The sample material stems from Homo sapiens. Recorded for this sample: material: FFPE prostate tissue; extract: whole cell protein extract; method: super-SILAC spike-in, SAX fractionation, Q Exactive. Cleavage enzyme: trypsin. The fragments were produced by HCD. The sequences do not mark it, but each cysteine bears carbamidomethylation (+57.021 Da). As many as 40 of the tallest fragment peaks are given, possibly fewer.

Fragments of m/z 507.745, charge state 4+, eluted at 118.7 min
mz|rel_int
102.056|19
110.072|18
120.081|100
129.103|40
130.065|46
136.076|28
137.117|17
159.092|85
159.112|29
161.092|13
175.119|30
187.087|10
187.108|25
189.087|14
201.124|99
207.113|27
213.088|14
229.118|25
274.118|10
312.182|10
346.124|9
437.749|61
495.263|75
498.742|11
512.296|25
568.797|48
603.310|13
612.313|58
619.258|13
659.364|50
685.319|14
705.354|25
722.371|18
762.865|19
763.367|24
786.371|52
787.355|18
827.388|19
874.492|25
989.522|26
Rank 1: VSSTEDWSFN(deam)SKFSLHR (prob. 0.99)
Modified residues: deamidation on N10
Calculated mass: 2026.9385 Da
Intensity explained: 75%
Protein: Beta-mannosidase (MANBA, O00462)
Location: 569-585
Species: Homo sapiens
Neutral mass: 2026.951 Da
Stretches of unproven order: V1-S2, S3-T4, S11-K12, S14-L15
Interpreted peaks:
- 120.081: F immonium
- 201.124: SL internal
- 159.092: W immonium
- 495.263: y8++
- 437.749: y7++
- 612.313: y10++
- 659.364: y5
- 568.797: y9++
- 175.119: y1
- 159.112: a2
- 989.522: y8
- 874.492: y7
- 512.296: y4
- 187.108: b2
- 705.354: y11++
- 763.367: y12++ isotope
- 827.388: y13++
- 102.056: E immonium
- 762.865: y12++
- 110.072: H immonium
- 189.087: ST internal
- 161.092: ST-CO internal
- 603.310: y10-H2O++
- 619.258: b6
- 312.182: y2
- 274.118: WS internal
- 346.124: TED internal